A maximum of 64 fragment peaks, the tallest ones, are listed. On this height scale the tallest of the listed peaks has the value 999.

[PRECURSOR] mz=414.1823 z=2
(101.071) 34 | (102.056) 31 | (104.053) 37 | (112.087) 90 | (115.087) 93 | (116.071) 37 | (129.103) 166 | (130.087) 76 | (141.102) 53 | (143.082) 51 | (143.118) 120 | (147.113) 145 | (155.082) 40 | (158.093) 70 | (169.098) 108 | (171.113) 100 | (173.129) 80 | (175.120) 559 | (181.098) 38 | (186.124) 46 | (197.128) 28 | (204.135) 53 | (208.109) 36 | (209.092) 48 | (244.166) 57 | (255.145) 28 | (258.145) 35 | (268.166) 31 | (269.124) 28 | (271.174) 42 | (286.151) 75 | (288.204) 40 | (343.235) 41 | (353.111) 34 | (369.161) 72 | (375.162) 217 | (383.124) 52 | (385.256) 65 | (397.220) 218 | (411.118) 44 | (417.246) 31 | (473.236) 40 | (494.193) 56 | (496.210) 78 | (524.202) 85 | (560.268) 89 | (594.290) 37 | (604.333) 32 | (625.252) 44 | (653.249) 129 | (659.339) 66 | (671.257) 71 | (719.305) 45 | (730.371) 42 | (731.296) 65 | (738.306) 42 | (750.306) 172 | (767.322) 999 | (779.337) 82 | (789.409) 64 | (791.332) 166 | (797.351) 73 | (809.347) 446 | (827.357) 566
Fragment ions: 175.12 y1 | 417.25 y3 | 671.26 y5 | 411.12 b4 | 524.20 b5 | 653.25 b6 | 158.09 y1-NH3 | 286.15 y2-H2O | 129.10 a2 | 383.12 a4 | 496.21 a5 | 625.25 a6 | 827.36 parent | 102.06 Imm-E | 112.09 Imm-R-NH3
Possible sequences:
1. VGSEIER plus a calcium ion in place of two protons (+37.947 Da), site not determined (90%)
Source protein: Heterogeneous nuclear ribonucleoprotein M (HNRNPM, P52272)
Protein positions: 430-436
Species: Homo sapiens
Measured neutral mass: 826.350 Da

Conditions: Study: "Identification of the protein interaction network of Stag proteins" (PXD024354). This one is from Homo sapiens. Sample conditions: strain: HCT116 RAD21-mAID-mClover OsTIR1; material: chromatin-bound protein immunoprecipitate. The protein sample was treated with trypsin for digestion. Run on Q Exactive. Peaks come from MaxQuant's processed lists, in which most multiply charged fragments are given as 1+.